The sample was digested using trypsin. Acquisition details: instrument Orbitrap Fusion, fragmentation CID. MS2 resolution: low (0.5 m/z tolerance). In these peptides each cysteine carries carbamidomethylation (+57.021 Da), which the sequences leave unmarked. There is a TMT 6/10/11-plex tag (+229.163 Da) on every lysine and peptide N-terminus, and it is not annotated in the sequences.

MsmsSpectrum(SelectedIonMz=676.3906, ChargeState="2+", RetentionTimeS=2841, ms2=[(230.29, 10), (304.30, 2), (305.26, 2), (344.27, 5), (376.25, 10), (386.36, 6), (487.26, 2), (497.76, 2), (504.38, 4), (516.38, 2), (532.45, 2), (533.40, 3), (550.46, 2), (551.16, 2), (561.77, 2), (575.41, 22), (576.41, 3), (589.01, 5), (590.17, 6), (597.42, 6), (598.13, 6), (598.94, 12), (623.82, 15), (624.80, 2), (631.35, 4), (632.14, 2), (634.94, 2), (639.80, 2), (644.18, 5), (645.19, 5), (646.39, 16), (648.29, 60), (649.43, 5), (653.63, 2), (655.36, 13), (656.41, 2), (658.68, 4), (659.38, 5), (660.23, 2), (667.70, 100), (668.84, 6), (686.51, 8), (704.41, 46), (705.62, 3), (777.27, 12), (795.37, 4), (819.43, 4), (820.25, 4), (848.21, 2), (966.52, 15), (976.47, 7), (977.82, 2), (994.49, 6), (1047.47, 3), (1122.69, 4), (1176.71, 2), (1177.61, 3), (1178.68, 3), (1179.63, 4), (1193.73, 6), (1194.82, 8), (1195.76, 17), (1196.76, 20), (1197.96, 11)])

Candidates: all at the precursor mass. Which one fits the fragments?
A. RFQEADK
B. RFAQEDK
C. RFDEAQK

The answer is C. Matching b and y ions: 6 for A, 6 for B and 12 for C.

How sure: near certain, 99%
Fragment matches: 376.25 -> y1 | 386.36 -> b1 | 487.26 -> y2-NH3 | 504.38 -> y2 | 516.38 -> b2-NH3 | 533.40 -> b2 | 575.41 -> y3 | 576.41 -> y3 iso1 | 631.35 -> b3-NH3 | 648.29 -> b3 | 649.43 -> b3 iso1 | 667.70 -> precursor-H2O 2+ | 704.41 -> y4 | 777.27 -> b4 | 819.43 -> y5 | 966.52 -> y6 | 976.47 -> b6